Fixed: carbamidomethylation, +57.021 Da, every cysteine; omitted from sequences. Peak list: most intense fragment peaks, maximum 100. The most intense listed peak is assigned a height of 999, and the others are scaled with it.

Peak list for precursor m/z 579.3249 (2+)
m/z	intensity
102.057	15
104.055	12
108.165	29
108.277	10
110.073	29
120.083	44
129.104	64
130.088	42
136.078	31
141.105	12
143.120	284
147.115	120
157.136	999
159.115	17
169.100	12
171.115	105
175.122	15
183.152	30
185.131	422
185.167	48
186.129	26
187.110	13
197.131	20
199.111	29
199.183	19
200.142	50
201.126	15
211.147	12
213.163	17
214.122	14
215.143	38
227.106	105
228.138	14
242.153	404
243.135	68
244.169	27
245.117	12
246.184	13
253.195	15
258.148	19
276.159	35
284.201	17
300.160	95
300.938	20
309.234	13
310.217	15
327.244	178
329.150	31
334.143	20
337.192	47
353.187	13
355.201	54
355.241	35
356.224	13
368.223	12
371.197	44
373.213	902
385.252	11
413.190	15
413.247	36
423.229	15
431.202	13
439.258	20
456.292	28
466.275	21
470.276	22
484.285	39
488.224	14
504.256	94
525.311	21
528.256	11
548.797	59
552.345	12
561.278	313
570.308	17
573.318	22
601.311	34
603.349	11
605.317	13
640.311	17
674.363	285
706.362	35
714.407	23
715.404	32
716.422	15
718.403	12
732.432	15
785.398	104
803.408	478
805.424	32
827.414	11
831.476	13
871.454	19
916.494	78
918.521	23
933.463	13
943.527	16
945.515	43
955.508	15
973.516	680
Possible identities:
1. ALGIELGMPEK | 0.99
Molecular formula: C51H88N12O16S | Monoisotopic mass: 1156.6162 Da | Precursor error: +16.4 ppm | Backbone bonds with an ion: 9 of 10 | Protein match: GMP synthase [glutamine-hydrolyzing] (guaA, A0A1D2LS55)
Peak assignments: 102.057 -> E immonium, 104.055 -> M immonium, 129.104 -> y1-H2O, 130.088 -> y1-NH3, 143.120 -> internal LG-CO, 147.115 -> y1, 157.136 -> a2, 171.115 -> internal LG, 185.131 -> b2, 199.111 -> internal PE-CO, 227.106 -> internal PE, 242.153 -> b3, 258.148 -> y2-H2O, 276.159 -> y2, 284.201 -> internal LGI, 300.160 -> internal GIE, 327.244 -> a4, 355.201 -> y3-H2O, 355.241 -> b4, 356.224 -> internal IEL, 373.213 -> y3, 413.247 -> internal LGIE, 431.202 -> internal ELGM, 466.275 -> b5-H2O, 484.285 -> b5, 504.256 -> y4, 561.278 -> y5, 674.363 -> y6, 785.398 -> y7-H2O, 803.408 -> y7, 916.494 -> y8, 955.508 -> y9-H2O, 973.516 -> y9

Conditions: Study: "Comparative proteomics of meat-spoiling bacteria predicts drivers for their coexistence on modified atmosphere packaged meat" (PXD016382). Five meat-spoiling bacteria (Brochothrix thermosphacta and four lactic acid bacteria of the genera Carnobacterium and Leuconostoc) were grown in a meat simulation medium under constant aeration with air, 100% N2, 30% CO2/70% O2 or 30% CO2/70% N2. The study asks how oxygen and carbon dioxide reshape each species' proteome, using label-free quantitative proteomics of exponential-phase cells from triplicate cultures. Sample details: material: bacterial cells; medium: meat simulation medium; time: exponential growth phase. Proteolysis: trypsin. Instrument: Q Exactive HF-X; fragmentation: HCD.